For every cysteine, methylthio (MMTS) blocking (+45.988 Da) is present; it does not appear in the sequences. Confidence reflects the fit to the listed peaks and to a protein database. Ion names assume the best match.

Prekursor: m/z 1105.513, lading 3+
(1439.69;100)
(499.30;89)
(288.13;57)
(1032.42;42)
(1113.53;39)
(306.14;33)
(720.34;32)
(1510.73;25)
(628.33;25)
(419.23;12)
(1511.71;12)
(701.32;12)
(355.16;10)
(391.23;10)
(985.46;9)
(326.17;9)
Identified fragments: 499.30 y4 | 628.33 y5 | 985.46 y8 | 1113.53 y9 | 1439.69 y12 | 720.34 y12 2+ | 1510.73 y13 | 306.14 b3 | 419.23 b4 | 288.13 b3-H2O | 391.23 a4 | 326.17 int(PLD) | 355.16 int(PQE) | 701.32 int(PLDNFN)
Peptide call: ASFIPLDNFNSEDPQEAPTQQNNEEPNLR, 0.90
Chemical formula: C141H212N40O53
Theoretical neutral mass: 3313.5123 Da
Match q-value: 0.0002
Residues the ladder does not order: A1-F3, P5-E16, P18-Q20, N22-E24, P26-R29

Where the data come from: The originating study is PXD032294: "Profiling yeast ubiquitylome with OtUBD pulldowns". Source organism: Saccharomyces cerevisiae. Sample details: material: whole cell lysate, affinity pulldown eluate; medium: YPD; time: mid-exponential phase. The sample was digested using trypsin. Instrument: Q Exactive.